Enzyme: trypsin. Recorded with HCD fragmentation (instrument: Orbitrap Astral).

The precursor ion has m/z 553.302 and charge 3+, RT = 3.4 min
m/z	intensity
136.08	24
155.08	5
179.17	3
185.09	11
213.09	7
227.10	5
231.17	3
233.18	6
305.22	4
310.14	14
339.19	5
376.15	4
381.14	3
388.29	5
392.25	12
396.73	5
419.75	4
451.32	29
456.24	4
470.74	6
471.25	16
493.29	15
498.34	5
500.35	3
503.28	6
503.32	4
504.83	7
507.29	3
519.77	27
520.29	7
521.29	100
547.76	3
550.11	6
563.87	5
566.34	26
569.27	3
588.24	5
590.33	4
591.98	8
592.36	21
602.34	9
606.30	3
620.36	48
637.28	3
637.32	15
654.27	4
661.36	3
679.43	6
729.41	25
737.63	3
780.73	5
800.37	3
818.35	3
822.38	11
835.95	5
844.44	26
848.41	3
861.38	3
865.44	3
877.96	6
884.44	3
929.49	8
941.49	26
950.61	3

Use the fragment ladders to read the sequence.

At charge 3+, a precursor m/z of 553.302 gives a neutral mass of 1656.884 Da.

y series from the C-terminal end, starting value H2O + H+ (19.018):
y1 451.32: +432.30 = K(+304.21)
y2 566.34: +115.02 = D
y3 729.41: +163.07 = Y
y4 844.44: +115.03 = D
y5 941.49: +97.05 = P
What is left from the last y ion to MH+: 716.40 = residues not identified by this step

Reading from the N-terminal end, the b series starts at a proton (1.007):
b1 392.25: +391.24 = S with the terminal +304.21
b2 521.29: +129.04 = E
b3 620.36: +99.07 = V
b? 929.49: +309.13 = residues not identified by this step
The last b ion falls 710.39 short of MH+ minus water, which corresponds to residues not identified by this step

Between the cleavages of b 620.36 and y 941.49, by the precursor mass: 97.05 = P

The peptide assignment is (tmtpro)-SEVPPDYDK(tmtpro), for which the calculated mass is 1656.886 Da.

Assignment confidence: 99%
Interpreted peaks: b2 (521.29), b3 (620.36), y1 (451.32), y6++ (519.77), y5 (941.49), y2 (566.34), y4 (844.44), y3 (729.41), immonium Y (136.08), a3 (592.36), y5++ (471.25), a2 (493.29), int. PPD (310.14), b1 (392.25), int. PD-CO (185.09), b3-H2O (602.34), b6 (929.49), int. PD (213.09), b2-H2O (503.28), tag ion (305.22), int. PDY (376.15)